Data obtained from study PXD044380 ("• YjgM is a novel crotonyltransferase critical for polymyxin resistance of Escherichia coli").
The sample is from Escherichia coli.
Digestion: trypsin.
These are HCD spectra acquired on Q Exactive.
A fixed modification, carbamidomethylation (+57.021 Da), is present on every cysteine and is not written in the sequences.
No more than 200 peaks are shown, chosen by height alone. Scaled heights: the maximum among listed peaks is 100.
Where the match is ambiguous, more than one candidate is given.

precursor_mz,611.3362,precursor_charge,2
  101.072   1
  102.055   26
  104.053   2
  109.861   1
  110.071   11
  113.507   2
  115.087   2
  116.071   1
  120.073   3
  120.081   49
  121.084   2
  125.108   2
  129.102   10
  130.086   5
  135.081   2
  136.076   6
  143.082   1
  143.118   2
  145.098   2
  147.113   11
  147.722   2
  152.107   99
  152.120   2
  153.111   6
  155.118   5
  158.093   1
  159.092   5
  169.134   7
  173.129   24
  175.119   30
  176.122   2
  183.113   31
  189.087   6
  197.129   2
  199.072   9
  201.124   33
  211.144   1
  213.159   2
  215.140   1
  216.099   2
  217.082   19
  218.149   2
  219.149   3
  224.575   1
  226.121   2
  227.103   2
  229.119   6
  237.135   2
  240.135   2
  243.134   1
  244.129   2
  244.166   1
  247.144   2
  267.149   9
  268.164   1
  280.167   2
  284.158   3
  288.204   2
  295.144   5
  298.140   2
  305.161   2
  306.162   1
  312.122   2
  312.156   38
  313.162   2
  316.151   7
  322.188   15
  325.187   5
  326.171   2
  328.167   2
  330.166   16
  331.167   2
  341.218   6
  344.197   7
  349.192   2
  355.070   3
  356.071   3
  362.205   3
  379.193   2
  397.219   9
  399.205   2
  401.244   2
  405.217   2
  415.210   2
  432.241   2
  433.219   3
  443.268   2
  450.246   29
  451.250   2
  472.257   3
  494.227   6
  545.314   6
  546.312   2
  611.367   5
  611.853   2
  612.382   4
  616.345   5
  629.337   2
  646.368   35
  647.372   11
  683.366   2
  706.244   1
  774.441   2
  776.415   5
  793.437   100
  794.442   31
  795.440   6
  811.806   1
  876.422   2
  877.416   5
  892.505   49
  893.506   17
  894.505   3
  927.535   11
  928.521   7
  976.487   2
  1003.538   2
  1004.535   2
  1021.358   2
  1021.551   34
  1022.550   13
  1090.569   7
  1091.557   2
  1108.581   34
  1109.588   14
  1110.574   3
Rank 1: LSEVFK(cr)QFR
Estimated probability: 99%
PTMs: crotonylation on K6 | Elemental formula: C58H88N14O15 | Bonds covered: 8 of 8 | Taxon: Escherichia coli | Residues whose order the peaks leave open: none
Explained peaks: 175.119 y1, 322.188 y2, 450.246 y3, 646.368 y4, 793.437 y5, 397.219 y5(2+), 892.505 y6, 1021.551 y7, 1108.581 y8, 201.124 b2, 330.166 b3, 158.093 y1-17, 305.161 y2-17, 433.219 y3-17, 629.337 y4-17, 776.415 y5-17, 1003.538 y7-18, 1090.569 y8-18, 1091.557 y8-17, 183.113 b2-18, 312.156 b3-18, 173.129 a2, 189.087 internal SE-28, 199.072 internal SE-18, 217.082 internal SE, 219.149 internal VF-28, 229.119 internal EV, 247.144 internal VF, 298.140 internal SEV-18, 316.151 internal SEV, 325.187 internal K(cr)Q, 344.197 internal FK(cr), 443.268 internal VFK(cr), 472.257 internal FK(cr)Q, 101.072 Q immonium, 102.055 E immonium, 120.081 F immonium, 121.084 F immonium 13C, 176.122 y1 13C, 313.162 b3-18 13C, 331.167 b3 13C, 451.250 y3 13C, 647.372 y4 13C, 794.442 y5 13C, 795.440 y5 13C2, 893.506 y6 13C, 894.505 y6 13C2, 1004.535 y7-18 13C, 1022.550 y7 13C, 1109.588 y8 13C